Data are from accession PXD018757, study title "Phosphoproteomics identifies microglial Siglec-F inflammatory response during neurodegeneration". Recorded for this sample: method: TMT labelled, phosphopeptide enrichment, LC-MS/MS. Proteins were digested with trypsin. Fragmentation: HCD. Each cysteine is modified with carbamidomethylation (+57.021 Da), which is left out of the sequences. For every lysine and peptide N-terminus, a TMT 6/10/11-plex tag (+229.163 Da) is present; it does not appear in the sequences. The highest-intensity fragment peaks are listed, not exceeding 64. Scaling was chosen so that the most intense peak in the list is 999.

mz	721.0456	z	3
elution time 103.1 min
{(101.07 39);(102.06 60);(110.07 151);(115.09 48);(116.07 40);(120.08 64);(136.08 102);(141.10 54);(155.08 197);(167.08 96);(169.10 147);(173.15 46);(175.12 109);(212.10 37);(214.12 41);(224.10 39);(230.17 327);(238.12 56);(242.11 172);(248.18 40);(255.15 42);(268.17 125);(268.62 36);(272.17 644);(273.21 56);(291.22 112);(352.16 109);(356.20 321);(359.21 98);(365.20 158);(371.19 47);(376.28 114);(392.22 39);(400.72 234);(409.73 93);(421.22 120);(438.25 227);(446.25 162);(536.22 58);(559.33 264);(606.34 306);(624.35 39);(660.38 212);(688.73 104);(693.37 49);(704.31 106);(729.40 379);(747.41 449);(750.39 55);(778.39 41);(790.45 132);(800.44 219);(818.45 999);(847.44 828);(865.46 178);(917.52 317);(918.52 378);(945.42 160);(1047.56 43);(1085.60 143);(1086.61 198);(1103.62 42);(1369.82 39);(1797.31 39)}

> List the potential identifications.
#1 ESITSAVVSLPGSPAPS(+79.97)PR - 98%

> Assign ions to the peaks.
102.06 = imm. E; 141.10 = int PA-CO; 155.08 = int PG; 169.10 = int PA; 175.12 = y1; 224.10 = int PGS-H2O; 230.17 = tag ion; 242.11 = int PGS; 255.15 = y2-NH3; 268.17 = int LPG; 268.62 = y4++; 272.17 = y2; 359.21 = b1; 438.25 = y4-H3PO4; 446.25 = b2; 536.22 = y4; 559.33 = b3; 606.34 = y6-H3PO4; 660.38 = b4; 693.37 = y7-H3PO4; 704.31 = y6; 729.40 = b5-H2O; 747.41 = b5; 750.39 = y8-H3PO4; 790.45 = a6; 800.44 = b6-H2O; 818.45 = b6; 847.44 = y9-H3PO4; 917.52 = b7; 945.42 = y9; 1047.56 = y11-H3PO4; 1085.60 = b9-H2O; 1103.62 = b9

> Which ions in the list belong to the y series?
y1, y2, y4, y6 and y9.